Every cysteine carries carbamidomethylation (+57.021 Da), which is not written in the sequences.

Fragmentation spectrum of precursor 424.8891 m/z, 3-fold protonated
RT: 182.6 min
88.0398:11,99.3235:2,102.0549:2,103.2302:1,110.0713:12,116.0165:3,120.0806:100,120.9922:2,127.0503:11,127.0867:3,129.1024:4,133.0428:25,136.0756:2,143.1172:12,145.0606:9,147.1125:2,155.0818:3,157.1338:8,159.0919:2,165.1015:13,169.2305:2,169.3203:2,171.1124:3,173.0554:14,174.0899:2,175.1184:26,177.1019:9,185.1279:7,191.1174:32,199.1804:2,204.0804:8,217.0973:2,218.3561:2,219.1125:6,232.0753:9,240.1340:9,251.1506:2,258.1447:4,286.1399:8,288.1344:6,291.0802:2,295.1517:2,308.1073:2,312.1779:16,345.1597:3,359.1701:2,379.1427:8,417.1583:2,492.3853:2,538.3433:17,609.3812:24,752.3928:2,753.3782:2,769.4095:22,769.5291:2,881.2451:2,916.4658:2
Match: unassigned
Observed mass: 1271.645 Da

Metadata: The material is from Homo sapiens. Sample details: material: ectopic endometriotic stromal cells; method: SILAC spike-in standard, Q Exactive LC-MS/MS. Cleaved with trypsin. Fragment ions were generated by HCD.